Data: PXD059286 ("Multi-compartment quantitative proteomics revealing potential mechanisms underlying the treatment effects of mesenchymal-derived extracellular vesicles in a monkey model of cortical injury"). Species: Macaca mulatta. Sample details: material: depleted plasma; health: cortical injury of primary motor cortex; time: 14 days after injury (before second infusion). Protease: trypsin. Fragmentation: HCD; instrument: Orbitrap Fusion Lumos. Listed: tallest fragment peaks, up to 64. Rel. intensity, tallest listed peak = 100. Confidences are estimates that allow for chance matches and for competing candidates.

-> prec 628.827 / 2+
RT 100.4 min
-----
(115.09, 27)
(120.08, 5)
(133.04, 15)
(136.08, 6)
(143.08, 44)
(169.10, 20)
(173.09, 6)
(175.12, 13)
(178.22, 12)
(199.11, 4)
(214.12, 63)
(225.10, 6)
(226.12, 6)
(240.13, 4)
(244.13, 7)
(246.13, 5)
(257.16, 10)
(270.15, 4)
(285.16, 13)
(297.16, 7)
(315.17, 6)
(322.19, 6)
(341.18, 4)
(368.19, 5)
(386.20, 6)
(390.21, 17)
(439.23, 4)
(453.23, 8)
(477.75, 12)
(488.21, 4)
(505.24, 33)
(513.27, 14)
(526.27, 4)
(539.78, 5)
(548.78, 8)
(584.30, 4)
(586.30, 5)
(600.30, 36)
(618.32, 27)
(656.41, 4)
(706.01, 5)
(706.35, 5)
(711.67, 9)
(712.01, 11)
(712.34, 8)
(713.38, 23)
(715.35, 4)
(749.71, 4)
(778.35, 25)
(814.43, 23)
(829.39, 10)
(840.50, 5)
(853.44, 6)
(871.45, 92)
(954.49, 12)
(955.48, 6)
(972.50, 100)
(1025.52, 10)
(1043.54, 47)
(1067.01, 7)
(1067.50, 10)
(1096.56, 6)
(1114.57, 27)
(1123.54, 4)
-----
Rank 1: AAAATGTIFMFR (high, 99%)
Modifications: none
Formula: C57H89N15O15S
Theoretical neutral mass: 1255.6383 Da
Backbone bonds with an ion: 10 of 11
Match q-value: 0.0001
Observed mass: 1255.639 Da
Residues the ladder does not order: none
Peak identities:
* 175.12 = y1
* 322.19 = y2
* 453.23 = y3
* 600.30 = y4
* 713.38 = y5
* 814.43 = y6
* 871.45 = y7
* 972.50 = y8
* 1043.54 = y9
* 1114.57 = y10
* 143.08 = b2
* 214.12 = b3
* 285.16 = b4
* 386.20 = b5
* 853.44 = y7-H2O
* 954.49 = y8-H2O
* 955.48 = y8-NH3
* 477.75 = y8-H2O++
* 1025.52 = y9-H2O
* 513.27 = y9-H2O++
* 1096.56 = y10-H2O
* 548.78 = y10-H2O++
* 584.30 = y11-H2O++
* 368.19 = b5-H2O
* 526.27 = b7-H2O
* 115.09 = a2
* 257.16 = a4
* 173.09 = AT internal
* 226.12 = AAT-H2O internal
* 244.13 = AAT internal
* 315.17 = AAAT internal
* 120.08 = imm(F)
Probable second peptide in the scan: HSTIFENLANKADRDQYELLC(+57.02)LDNTR, 5+, precursor 628.11. Ions: b2 225.10, y3 390.21, b4 439.23, y4 505.24, b5 586.30, y5 618.32, y6 778.35, b7 829.39